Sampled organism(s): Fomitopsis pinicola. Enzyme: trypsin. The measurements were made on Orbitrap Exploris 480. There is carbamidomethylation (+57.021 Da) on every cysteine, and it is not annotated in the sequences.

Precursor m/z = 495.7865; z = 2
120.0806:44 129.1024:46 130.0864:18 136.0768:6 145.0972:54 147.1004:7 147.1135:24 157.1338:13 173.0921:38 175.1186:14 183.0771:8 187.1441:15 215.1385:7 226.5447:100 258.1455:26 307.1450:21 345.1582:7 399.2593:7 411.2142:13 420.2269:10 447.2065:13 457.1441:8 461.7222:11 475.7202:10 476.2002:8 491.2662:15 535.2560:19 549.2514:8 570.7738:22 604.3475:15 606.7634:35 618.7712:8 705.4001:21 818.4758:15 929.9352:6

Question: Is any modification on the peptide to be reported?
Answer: No, none to report.

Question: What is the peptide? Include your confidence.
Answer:
1. TALTLALCK (high, 99%)

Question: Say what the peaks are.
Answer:
- y1, 147.1135
- y2, 307.1450
- y3, 420.2269
- y4, 491.2662
- y5, 604.3475
- y6, 705.4001
- y7, 818.4758
- b2, 173.0921
- y1-H2O, 129.1024
- y1-NH3, 130.0864
- a2, 145.0972
- ALC internal, 345.1582
- ALTL internal, 399.2593

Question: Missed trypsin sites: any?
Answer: Zero.

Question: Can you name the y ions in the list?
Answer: y1, y2, y3, y4, y5, y6 and y7.

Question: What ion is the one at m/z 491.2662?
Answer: It is y4 at m/z 491.2662: the last 4 residues (ALCK), charge 1+.

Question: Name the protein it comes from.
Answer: Urease accessory protein UreG (DAEQUDRAFT_729470, A0A165NK67, Daedalea quercina), residues 82 to 90; the same sequence is also encoded elsewhere (other genes: 1).